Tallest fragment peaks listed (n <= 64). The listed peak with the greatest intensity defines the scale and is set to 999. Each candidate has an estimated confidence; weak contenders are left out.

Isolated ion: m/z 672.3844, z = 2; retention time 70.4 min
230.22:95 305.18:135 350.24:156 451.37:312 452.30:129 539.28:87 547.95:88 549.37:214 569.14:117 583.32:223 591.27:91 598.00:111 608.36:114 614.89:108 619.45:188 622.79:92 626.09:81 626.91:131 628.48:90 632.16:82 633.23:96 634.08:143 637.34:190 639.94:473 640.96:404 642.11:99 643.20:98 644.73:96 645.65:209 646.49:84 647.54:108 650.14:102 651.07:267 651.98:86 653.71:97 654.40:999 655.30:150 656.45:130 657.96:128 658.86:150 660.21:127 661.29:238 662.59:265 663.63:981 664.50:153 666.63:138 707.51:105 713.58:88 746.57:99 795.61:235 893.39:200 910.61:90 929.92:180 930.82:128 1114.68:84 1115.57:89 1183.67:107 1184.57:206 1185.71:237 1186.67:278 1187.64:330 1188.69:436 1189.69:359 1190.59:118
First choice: [+304.2071]-EDSASVK[+304.2071] [strong, 85%]
Chemical formula: C45[13C]14H100N10[15N]4O20
Theoretical neutral mass: 1342.7589 Da
Bond coverage: 4 of 6
Species: Homo sapiens
Annotated peaks:
* 663.63 = parent-H2O++
* 451.37 = y1
* 795.61 = y5
* 549.37 = b2
* 893.39 = b6
* 637.34 = y3
* 452.30 = y1 iso1
* 608.36 = a3
* 707.51 = b4
* 910.61 = y6

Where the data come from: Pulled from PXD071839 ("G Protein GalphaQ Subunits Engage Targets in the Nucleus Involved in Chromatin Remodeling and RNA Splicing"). organism=Homo sapiens. The sample: strain: HEK293A; material: cells; extract: streptavidin pulldown of biotinylated proteins; multiplexed conditions: Galphaq(Q209L)-TurboID, Galphaq(wild type)-TurboID, TurboID-CaaX control. Proteins were cut into peptides with trypsin. Spectra from Orbitrap Fusion, fragmentation method CID. The fragment scans are low resolution (about ±0.5 m/z).